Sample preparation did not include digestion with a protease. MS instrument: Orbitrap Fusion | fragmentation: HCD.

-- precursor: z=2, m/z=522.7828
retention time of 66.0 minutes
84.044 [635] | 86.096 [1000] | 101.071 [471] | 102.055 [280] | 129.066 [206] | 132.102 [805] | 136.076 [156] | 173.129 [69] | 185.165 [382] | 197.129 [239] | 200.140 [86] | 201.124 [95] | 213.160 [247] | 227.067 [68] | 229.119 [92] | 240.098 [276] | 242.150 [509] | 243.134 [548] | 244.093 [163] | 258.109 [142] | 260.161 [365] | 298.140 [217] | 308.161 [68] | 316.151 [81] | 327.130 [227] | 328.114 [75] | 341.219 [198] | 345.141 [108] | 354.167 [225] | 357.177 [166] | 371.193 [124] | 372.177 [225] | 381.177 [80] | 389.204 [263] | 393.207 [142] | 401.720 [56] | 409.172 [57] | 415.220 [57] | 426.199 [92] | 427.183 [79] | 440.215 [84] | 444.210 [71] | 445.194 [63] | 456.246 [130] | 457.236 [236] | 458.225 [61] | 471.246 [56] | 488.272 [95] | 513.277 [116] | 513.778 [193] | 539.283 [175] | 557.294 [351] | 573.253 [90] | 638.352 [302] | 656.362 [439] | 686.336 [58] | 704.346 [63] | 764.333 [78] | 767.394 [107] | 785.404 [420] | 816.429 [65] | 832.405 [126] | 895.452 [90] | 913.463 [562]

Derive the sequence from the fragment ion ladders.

The precursor ion (m/z 522.7828, charge 2+) has a neutral mass of 1043.551 Da.

y ladder as read from the C-terminus, with water plus a proton (19.018) as the base:
y1 132.102: +113.084 = L/I
y2 260.161: +128.059 = Q
y3 389.204: +129.043 = E
y4 488.272: +99.068 = V
y6 704.346: +216.074 = possibly C + L/I, or D + T, or E + S
y7 832.405: +128.059 = Q
Last y ion to MH+: 212.15 = possibly L/I + V

b ions read from the N-terminal end; the starting point is a proton (1.007):
b2 213.160: +212.153 = possibly L/I + V
b3 341.219: +128.059 = Q
b4 456.246: +115.027 = D
b5 557.294: +101.048 = T
b6 656.362: +99.068 = V
b7 785.404: +129.042 = E
b8 913.463: +128.059 = Q
Between the last b ion and the whole peptide (MH+ - H2O): 113.08 = L/I

Together the steps give <gap 212.153>QDTVEQL, with each open stretch written as its mass. Leu and Ile weigh the same, so both are written L.

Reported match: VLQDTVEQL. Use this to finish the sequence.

- VL: calculated 212.152, observed 212.153
Total: 1043.550 Da calculated, 1043.551 Da from the precursor.

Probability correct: 0.99
Assigned peaks: 132.102 -> y1 | 260.161 -> y2 | 389.204 -> y3 | 488.272 -> y4 | 704.346 -> y6 | 832.405 -> y7 | 213.160 -> b2 | 341.219 -> b3 | 456.246 -> b4 | 557.294 -> b5 | 656.362 -> b6 | 785.404 -> b7 | 913.463 -> b8 | 242.150 -> y2-H2O | 243.134 -> y2-NH3 | 371.193 -> y3-H2O | 372.177 -> y3-NH3 | 471.246 -> y4-NH3 | 686.336 -> y6-H2O | 539.283 -> b5-H2O | 638.352 -> b6-H2O | 767.394 -> b7-H2O | 895.452 -> b8-H2O | 185.165 -> a2 | 513.778 -> precursor-H2O^2+ | 173.129 -> int(TV-CO) | 201.124 -> int(TV) | 229.119 -> int(VE) | 240.098 -> int(EQ-H2O) | 244.093 -> int(QD) | 258.109 -> int(EQ) | 298.140 -> int(DTV-H2O) | 316.151 -> int(DTV) | 327.130 -> int(QDT-H2O) | 345.141 -> int(QDT) | 357.177 -> int(LQD) | 444.210 -> int(QDTV) | 445.194 -> int(DTVE) | 458.225 -> int(LQDT) | 84.044 -> Imm-E-H2O | 86.096 -> Imm-L/I | 101.071 -> Imm-Q | 102.055 -> Imm-E